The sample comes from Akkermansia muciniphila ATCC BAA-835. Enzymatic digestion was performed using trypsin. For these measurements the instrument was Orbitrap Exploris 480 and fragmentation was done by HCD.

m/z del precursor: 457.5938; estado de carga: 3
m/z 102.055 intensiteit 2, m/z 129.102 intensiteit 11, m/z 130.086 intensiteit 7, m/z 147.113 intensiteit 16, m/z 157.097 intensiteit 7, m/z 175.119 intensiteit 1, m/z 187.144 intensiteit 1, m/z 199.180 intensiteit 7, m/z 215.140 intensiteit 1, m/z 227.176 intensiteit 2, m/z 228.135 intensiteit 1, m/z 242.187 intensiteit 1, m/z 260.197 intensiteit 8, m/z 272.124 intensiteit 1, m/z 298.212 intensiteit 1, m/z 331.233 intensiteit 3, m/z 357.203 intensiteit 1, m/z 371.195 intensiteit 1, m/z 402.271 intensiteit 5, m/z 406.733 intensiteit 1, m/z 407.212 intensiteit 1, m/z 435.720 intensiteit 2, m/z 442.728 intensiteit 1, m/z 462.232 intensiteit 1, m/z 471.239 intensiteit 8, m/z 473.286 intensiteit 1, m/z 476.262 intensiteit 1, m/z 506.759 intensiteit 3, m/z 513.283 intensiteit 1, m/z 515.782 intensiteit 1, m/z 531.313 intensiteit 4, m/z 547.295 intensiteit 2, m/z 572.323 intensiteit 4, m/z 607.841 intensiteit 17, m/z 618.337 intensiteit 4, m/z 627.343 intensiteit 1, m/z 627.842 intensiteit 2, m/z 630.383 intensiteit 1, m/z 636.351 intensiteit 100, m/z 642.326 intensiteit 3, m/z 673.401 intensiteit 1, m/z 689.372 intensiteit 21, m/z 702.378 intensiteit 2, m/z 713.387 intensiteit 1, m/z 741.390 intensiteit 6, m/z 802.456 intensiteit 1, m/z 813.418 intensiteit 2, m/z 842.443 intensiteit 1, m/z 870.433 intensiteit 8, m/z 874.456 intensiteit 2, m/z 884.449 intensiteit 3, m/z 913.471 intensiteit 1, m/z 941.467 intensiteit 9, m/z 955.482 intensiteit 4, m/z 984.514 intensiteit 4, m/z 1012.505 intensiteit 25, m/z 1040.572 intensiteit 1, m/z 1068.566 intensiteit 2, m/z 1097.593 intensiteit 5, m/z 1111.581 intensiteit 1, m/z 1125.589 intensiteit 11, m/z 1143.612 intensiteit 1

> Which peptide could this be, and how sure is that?
VGALRDEVEAAIK (high, 99%)

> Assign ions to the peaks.
* 147.11 = y1
* 260.20 = y2
* 331.23 = y3
* 402.27 = y4
* 531.31 = y5
* 630.38 = y6
* 874.46 = y8
* 515.78 = y9^2+
* 572.32 = y10^2+
* 607.84 = y11^2+
* 636.35 = y12^2+
* 157.10 = b2
* 228.14 = b3
* 741.39 = b7
* 371.20 = b7^2+
* 1111.58 = b11
* 130.09 = y1-NH3
* 242.19 = y2-H2O
* 627.34 = y12-H2O^2+
* 627.84 = y12-NH3^2+
* 129.10 = a2
* 272.12 = int(EAA)
* 102.06 = E immonium
Likely co-fragmented peptide: LIAAAFGPR, charge 2, m/z 458.27; its peaks: y1 175.12, b2 227.18, b3 298.21, y4 476.26, y5 547.30, y6 618.34, y7 689.37, y8 802.46